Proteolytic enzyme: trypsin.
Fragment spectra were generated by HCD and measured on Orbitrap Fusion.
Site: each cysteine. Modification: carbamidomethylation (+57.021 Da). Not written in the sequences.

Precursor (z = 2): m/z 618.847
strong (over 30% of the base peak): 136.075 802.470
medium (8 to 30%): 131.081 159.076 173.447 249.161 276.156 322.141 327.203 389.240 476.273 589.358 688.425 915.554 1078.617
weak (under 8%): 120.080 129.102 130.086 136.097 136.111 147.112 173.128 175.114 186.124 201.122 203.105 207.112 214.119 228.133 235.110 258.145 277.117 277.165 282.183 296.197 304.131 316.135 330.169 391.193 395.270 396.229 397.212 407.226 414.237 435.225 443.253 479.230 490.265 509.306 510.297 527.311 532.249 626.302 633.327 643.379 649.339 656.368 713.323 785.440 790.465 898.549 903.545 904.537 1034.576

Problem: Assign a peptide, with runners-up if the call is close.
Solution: SAYLNVLSLEK (99%)

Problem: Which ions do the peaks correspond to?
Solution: 147.112: y(1) | 276.156: y(2) | 389.240: y(3) | 476.273: y(4) | 589.358: y(5) | 688.425: y(6) | 802.470: y(7) | 915.554: y(8) | 1078.617: y(9) | 159.076: b(2) | 322.141: b(3) | 435.225: b(4) | 129.102: y(1)-H2O | 130.086: y(1)-NH3 | 258.145: y(2)-H2O | 785.440: y(7)-NH3 | 304.131: b(3)-H2O | 532.249: b(5)-NH3 | 131.081: a(2) | 173.128: int(LS-CO) | 186.124: int(NV-CO) | 201.122: int(LS) | 207.112: int(AY-CO) | 214.119: int(NV) | 228.133: int(LN) | 235.110: int(AY) | 327.203: int(LNV) | 330.169: int(SLE) | 414.237: int(NVLS) | 443.253: int(LSLE) | 490.265: int(YLNV) | 136.075: imm(Y)

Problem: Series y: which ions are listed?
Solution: y1, y2, y3, y4, y5, y6, y7, y8 and y9.